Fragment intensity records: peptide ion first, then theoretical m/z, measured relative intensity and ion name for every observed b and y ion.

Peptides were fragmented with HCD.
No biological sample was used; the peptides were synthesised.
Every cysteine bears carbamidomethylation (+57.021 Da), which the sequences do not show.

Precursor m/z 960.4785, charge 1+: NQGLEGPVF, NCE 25
1) 166.086 = 7 y1
2) 243.109 = 497 b2
3) 265.155 = 24 y2
4) 300.130 = 530 b3
5) 362.207 = 454 y3
6) 413.214 = 565 b4
7) 419.229 = 603 y4
8) 542.257 = 999 b5
9) 548.271 = 527 y5
10) 599.278 = 411 b6
11) 661.356 = 173 y6
12) 696.331 = 56 b7
13) 718.377 = 391 y7
14) 795.400 = 521 b8
15) 846.436 = 121 y8

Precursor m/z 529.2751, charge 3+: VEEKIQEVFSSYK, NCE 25
1) 147.113 = 27 y1
2) 229.118 = 235 b2
3) 310.176 = 20 y2
4) 316.158 = 27 y5 2+
5) 364.203 = 9 b6 2+
6) 365.692 = 9 y6 2+
7) 397.208 = 26 y3
8) 428.724 = 63 b7 2+
9) 478.258 = 39 b8 2+
10) 484.240 = 103 y4
11) 486.256 = 8 b4
12) 599.340 = 10 b5
13) 614.832 = 120 y10 2+
14) 631.309 = 250 y5
15) 679.354 = 966 y11 2+
16) 727.398 = 30 b6
17) 730.377 = 107 y6
18) 743.875 = 999 y12 2+
19) 856.441 = 135 b7
20) 859.420 = 95 y7
21) 955.509 = 32 b8
22) 987.478 = 79 y8
23) 1100.562 = 89 y9

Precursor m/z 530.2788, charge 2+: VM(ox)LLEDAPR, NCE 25
1) 247.111 = 856 b2
2) 272.172 = 108 y2
3) 343.209 = 187 y3
4) 350.685 = 4 y6 2+
5) 360.195 = 470 b3
6) 407.227 = 18 y7 2+
7) 458.236 = 177 y4
8) 473.279 = 113 b4
9) 480.745 = 345 y8 2+
10) 587.278 = 478 y5
11) 602.322 = 34 b5
12) 700.362 = 462 y6
13) 717.349 = 24 b6
14) 788.386 = 13 b7
15) 813.446 = 999 y7
16) 960.482 = 47 y8

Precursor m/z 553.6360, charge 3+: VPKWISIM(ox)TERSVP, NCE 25
1) 116.071 = 901 y1
2) 197.128 = 45 b2
3) 215.139 = 19 y2
4) 325.223 = 43 b3
5) 344.685 = 14 y6 2+
6) 356.213 = 20 b6 2+
7) 412.755 = 34 b7 2+
8) 418.203 = 29 y7 2+
9) 458.272 = 21 y4
10) 474.745 = 15 y8 2+
11) 486.273 = 58 b8 2+
12) 511.303 = 35 b4
13) 518.261 = 9 y9 2+
14) 536.797 = 9 b9 2+
15) 587.315 = 52 y5
16) 624.387 = 68 b5
17) 679.368 = 25 b11 2+
18) 688.362 = 239 y6
19) 711.419 = 115 b6
20) 722.884 = 685 b12 2+
21) 731.890 = 107 y12 2+
22) 772.419 = 999 b13 2+
23) 780.416 = 304 y13 2+
24) 824.503 = 72 b7
25) 835.398 = 188 y7
26) 948.482 = 15 y8
27) 971.538 = 13 b8
28) 1035.514 = 16 y9
29) 1334.677 = 8 y11

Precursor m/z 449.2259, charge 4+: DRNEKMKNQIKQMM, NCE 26
1) 150.058 = 742 y1
2) 258.114 = 8 b4 2+
3) 272.135 = 10 b2
4) 281.099 = 78 y2
5) 322.162 = 19 b5 2+
6) 339.503 = 24 b8 3+
7) 382.189 = 33 b9 3+
8) 386.178 = 35 b3
9) 387.682 = 30 b6 2+
10) 389.701 = 14 y6 2+
11) 409.157 = 15 y3
12) 419.884 = 32 b10 3+
13) 427.228 = 16 y10 3+
14) 451.729 = 107 b7 2+
15) 462.582 = 156 b11 3+
16) 505.268 = 740 b12 3+
17) 508.256 = 13 y12 3+
18) 508.751 = 39 b8 2+
19) 510.770 = 19 y8 2+
20) 515.221 = 80 b4
21) 537.252 = 182 y4
22) 548.948 = 999 b13 3+
23) 560.290 = 8 y13 3+
24) 572.780 = 113 b9 2+
25) 576.290 = 82 y9 2+
26) 629.322 = 148 b10 2+
27) 640.338 = 14 y10 2+
28) 643.316 = 28 b5
29) 650.336 = 39 y5
30) 693.370 = 168 b11 2+
31) 757.399 = 66 b12 2+
32) 774.356 = 13 b6
33) 778.395 = 8 y6

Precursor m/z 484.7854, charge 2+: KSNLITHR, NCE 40
1) 175.119 = 999 y1
2) 216.134 = 26 b2
3) 312.178 = 59 y2
4) 330.177 = 20 b3
5) 377.222 = 20 y6 2+
6) 413.226 = 164 y3
7) 526.310 = 176 y4
8) 639.394 = 112 y5
9) 753.437 = 153 y6
10) 840.469 = 361 y7

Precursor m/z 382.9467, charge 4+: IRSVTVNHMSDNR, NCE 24
1) 175.119 = 133 y1
2) 270.192 = 131 b2
3) 279.174 = 107 b5 2+
4) 289.162 = 690 y2
5) 357.224 = 433 b3
6) 358.498 = 36 y9 3+
7) 380.164 = 487 y6 2+
8) 437.185 = 886 y7 2+
9) 456.293 = 572 b4
10) 472.565 = 228 y12 3+
11) 486.719 = 596 y8 2+
12) 491.221 = 458 y4
13) 537.243 = 999 y9 2+
14) 557.341 = 314 b5
15) 622.261 = 467 y5
16) 759.320 = 122 y6
17) 770.452 = 34 b7
18) 873.363 = 159 y7